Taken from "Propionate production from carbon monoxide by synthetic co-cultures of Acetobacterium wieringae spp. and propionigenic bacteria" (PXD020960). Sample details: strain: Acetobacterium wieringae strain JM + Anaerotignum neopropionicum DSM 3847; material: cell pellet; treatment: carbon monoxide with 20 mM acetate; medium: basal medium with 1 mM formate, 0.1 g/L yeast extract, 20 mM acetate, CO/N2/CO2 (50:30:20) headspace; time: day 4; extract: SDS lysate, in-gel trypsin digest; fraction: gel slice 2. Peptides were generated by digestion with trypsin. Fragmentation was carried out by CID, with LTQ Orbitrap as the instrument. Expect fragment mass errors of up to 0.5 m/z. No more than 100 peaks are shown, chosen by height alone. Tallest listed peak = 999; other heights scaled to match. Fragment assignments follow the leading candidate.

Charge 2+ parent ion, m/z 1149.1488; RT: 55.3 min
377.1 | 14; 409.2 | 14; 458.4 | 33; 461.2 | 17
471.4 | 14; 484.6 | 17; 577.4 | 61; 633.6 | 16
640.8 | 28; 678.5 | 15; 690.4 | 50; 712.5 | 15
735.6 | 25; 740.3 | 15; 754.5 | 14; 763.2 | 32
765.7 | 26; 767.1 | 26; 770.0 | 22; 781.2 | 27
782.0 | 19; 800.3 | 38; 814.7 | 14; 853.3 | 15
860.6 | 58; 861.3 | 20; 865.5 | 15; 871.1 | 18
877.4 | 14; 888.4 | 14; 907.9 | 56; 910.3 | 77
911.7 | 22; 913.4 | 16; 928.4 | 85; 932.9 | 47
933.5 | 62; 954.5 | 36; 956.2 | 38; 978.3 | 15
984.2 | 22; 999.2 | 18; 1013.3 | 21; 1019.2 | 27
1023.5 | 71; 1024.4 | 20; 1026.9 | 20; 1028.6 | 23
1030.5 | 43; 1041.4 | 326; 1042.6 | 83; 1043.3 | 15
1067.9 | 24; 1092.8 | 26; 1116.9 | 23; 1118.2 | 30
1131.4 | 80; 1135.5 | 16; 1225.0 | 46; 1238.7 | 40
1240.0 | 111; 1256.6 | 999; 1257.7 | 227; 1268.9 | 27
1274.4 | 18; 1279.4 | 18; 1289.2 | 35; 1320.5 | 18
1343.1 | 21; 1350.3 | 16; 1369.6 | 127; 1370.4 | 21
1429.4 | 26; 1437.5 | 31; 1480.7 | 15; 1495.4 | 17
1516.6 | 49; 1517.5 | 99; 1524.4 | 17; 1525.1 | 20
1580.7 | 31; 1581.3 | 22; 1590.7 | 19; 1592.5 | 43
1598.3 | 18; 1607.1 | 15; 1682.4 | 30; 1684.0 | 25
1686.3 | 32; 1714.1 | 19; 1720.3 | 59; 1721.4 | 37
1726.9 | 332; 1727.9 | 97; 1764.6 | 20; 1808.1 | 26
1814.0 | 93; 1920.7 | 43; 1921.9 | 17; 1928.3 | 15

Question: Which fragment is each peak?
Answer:
ion	m/z
y5	577.4
y6	690.4
y8	860.6
y10	1030.5
y12	1256.6
y13	1369.6
y14	1516.6
y16	1726.9
y17	1814.0
y19²⁺	1028.6
y20²⁺	1092.8
b7	781.2
b8	928.4
b9	1041.4
b17	1808.1
y12-H2O	1238.7
b7-H2O	763.2
b9-H2O	1023.5
b9-H2O iso1	1024.4
b9 iso1	1042.6
y12 iso1	1257.7
y16 iso1	1727.9

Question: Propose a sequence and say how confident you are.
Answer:
  IQELSPIFIPEGIGLLSIDDK, 90%

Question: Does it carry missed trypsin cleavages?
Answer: There are none.